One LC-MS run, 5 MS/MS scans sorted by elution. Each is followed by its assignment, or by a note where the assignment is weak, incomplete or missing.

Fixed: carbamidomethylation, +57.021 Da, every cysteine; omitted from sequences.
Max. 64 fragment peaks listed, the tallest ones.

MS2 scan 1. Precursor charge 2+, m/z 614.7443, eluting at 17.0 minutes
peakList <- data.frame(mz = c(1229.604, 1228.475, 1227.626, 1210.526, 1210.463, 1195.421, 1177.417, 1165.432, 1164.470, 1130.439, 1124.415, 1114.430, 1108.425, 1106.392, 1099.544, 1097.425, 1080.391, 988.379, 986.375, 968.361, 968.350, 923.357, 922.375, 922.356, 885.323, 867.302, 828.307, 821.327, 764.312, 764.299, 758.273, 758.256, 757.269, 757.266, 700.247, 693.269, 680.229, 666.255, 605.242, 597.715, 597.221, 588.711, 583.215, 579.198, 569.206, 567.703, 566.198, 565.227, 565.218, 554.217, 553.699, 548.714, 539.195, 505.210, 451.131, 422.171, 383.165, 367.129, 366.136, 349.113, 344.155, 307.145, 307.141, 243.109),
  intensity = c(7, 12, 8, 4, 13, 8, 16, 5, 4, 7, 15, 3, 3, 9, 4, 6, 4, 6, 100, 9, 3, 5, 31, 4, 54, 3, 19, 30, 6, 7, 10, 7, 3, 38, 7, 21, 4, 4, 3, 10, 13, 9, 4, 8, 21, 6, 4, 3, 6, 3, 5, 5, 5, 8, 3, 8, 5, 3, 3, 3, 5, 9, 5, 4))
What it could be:
* NQTGAGMM(+15.99)DCK (high, 98%)
Chemical formula: C45H77N15O19S3
Theoretical neutral mass: 1227.4682 Da
Mass error: +4.7 ppm
Bonds covered: 9 of 10
Precursor neutral mass: 1227.474 Da
Stretches of unproven order: C10-K11
Fragment assignments:
y2 +CK: 307.145
y3 +D: 422.171
y4 +M(+15.99): 569.206
y5 +M: 700.247
y6 +G: 757.269
y7 +A: 828.307
y8 +G: 885.323
y9 +T: 986.375
y10 +Q: 1114.430
b2 +NQ: 243.109
b3 +T: 344.155
y4-CH4SO: 505.210
y6-CH4SO: 693.269
y7-CH4SO: 764.312
y8-CH4SO: 821.327
y9-CH4SO: 922.375
y9-H2O: 968.361
y10-H2O 2+: 548.714
b4-H2O: 383.165
parent: 1228.475
GMM(+15.99)D internal: 451.131

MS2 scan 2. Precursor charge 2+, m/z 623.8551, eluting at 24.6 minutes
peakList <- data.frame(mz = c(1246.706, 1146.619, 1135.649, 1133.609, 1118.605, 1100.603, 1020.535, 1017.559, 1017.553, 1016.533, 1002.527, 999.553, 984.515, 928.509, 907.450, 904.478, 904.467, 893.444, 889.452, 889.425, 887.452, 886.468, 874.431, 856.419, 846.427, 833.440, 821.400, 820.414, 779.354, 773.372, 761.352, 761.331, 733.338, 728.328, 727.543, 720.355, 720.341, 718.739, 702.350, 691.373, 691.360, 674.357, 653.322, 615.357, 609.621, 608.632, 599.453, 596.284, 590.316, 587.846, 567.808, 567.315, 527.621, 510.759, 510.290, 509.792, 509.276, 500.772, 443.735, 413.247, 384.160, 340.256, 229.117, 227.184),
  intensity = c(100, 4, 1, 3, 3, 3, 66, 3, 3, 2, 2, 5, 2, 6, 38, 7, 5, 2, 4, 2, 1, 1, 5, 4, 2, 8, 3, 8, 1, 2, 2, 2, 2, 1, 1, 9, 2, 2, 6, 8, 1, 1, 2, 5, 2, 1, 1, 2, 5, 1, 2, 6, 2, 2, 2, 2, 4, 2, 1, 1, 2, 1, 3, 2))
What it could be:
* LILSETRDATK (high, 99%)
Chemical formula: C53H95N15O19
Theoretical neutral mass: 1245.6929 Da
Mass error: +2.2 ppm
Bonds covered: 9 of 10
Precursor neutral mass: 1245.696 Da
Stretches of unproven order: R7-D8
Fragment assignments:
y5: 590.316
y6 +T: 691.373
y7 +E: 820.414
y8 +S: 907.450
y9 +L: 1020.535
y10 +I: 1133.609
y10 2+: 567.315
b3 +LIL: 340.256
b8: 928.509
b9 +A: 999.553
b10 +T: 1100.603
y6-NH3: 674.357
y8-H2O: 889.425
y9-H2O: 1002.527
parent: 1246.706

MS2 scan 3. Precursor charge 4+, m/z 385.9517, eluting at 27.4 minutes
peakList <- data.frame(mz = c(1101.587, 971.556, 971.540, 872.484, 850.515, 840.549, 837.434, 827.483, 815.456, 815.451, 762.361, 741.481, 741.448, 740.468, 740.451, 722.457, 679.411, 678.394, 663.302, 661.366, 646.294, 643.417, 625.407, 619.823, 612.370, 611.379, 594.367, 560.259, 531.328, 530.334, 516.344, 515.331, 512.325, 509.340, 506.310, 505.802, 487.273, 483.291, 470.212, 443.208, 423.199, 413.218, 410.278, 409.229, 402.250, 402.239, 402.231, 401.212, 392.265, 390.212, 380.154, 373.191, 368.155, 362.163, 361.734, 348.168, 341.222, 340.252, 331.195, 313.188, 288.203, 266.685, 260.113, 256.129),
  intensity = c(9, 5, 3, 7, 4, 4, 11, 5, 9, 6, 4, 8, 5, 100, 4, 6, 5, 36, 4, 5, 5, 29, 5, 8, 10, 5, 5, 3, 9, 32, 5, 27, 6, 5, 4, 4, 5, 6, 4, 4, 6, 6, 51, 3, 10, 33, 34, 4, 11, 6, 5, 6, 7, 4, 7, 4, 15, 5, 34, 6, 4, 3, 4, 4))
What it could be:
* TTTHEVGHYLNLR (high, 99%)
Chemical formula: C67H105N21O21
Theoretical neutral mass: 1539.7794 Da
Mass error: -1.1 ppm
Bonds covered: 8 of 12
Precursor neutral mass: 1539.778 Da
Stretches of unproven order: H4-E5, L12-R13
Fragment assignments:
y2 +LR: 288.203
y3 +N: 402.250
y4 +L: 515.331
y5 +Y: 678.394
y6 +H: 815.451
y7 +G: 872.484
y8 +V: 971.540
y10 3+ +HE: 413.218
y5-NH3: 661.366
b4-H2O: 423.199

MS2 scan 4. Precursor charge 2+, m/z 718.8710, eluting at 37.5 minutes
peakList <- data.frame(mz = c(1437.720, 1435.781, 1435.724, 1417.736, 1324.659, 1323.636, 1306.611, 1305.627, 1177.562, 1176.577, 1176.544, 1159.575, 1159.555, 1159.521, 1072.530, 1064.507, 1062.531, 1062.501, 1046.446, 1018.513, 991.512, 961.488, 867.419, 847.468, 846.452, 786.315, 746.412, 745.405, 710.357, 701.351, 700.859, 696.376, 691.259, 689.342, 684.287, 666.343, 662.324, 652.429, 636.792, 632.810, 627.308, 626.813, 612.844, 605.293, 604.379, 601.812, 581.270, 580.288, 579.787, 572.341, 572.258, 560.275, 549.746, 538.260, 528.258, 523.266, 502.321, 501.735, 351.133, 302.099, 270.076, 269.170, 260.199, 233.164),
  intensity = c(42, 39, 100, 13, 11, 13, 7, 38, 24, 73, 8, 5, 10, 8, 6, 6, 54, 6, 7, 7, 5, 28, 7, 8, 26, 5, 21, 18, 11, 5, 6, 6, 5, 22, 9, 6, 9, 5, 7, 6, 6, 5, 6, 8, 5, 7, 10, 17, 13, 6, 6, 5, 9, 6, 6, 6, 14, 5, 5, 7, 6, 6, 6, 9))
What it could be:
* IFNTDTNEELLK (low, 50%)
* IFNTDTNEELIK (low, 50%)
Precursor neutral mass: 1435.727 Da
Fragment assignments, taking the likeliest candidate:
y2 +LK: 260.199
y4 +EL: 502.321
y6 +NE: 745.405
y7 +T: 846.452
y8 +D: 961.488
y9 +T: 1062.531
y10 +N: 1176.577
y11 +F: 1323.636
y11 2+: 662.324
y9-NH3 2+: 523.266
y10-NH3: 1159.555
y10-H2O 2+: 579.787
y10-NH3 2+: 580.288
y11-H2O: 1305.627
y11-NH3: 1306.611
b9-H2O: 1046.446
b10-H2O: 1159.521
a2: 233.164
parent-NH3 2+: 710.357

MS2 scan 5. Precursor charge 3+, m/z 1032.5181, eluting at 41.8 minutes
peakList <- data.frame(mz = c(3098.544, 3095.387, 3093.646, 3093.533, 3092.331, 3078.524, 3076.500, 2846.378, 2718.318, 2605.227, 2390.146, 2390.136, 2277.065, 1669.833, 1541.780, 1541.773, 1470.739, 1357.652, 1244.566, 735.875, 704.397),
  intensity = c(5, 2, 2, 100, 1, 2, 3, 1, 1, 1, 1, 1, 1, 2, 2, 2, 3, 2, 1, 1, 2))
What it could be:
* (-17.03)-QTHKVDGNPEEILVQNSYNELSQLQTK (low, 60%)
* other (low, 40%)
Precursor neutral mass: 3094.532 Da
Fragment assignments:
y6: 704.397

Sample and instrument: Species: Chryseobacterium nematophagum. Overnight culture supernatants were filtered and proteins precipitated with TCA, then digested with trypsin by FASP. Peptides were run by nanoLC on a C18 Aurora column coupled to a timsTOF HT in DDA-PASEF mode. Proteins were proteolysed with trypsin. Acquisition instrument: timsTOF HT.